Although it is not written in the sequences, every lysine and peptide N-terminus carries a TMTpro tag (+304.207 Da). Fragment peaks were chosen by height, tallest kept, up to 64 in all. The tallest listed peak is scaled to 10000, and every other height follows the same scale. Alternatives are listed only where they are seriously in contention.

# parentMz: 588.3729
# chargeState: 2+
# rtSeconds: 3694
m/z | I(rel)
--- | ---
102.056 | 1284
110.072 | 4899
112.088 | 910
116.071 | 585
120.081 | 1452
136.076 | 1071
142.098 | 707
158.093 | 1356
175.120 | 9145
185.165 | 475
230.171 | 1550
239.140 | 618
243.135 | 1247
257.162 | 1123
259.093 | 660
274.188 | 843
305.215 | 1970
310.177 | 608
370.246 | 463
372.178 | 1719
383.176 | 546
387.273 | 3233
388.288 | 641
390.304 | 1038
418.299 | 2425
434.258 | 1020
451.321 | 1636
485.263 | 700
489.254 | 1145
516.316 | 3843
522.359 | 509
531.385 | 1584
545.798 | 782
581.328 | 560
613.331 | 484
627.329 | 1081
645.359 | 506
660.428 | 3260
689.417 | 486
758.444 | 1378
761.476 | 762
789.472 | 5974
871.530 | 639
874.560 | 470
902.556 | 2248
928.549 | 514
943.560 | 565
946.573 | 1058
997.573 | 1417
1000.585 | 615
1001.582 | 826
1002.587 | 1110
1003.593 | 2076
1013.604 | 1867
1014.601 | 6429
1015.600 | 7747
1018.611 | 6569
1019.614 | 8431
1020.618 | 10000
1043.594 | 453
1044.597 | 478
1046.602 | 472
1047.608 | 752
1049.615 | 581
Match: LLEELVR (0.99)
Modified residues: only the fixed ones | Formula: C47[13C]7H95N11[15N]2O15 | Monoisotopic mass: 1174.7246 Da | Backbone bonds with an ion: 6 of 6 | Taxon: Mus musculus
Matched peaks:
- 175.120: y1
- 789.472: b4
- 516.316: y4
- 660.428: b3
- 387.273: y3
- 418.299: b1
- 902.556: b5
- 305.215: whole tag
- 372.178: int(LEE)
- 531.385: b2
- 758.444: y6
- 158.093: y1-NH3
- 102.056: E immonium
- 257.162: y2-NH3
- 390.304: a1
- 112.088: R-NH3 immonium
- 274.188: y2
- 761.476: a4
- 485.263: int(LEEL)
- 645.359: y5
- 874.560: a5
- 370.246: y3-NH3

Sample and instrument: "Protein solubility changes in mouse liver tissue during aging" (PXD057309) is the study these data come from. The sample originates from Mus musculus. Sample conditions: run type: fraction series; material: liver; fraction: 48. Digested with trypsin. The measurements used Orbitrap Exploris 480 as the mass spectrometer and HCD for fragmentation.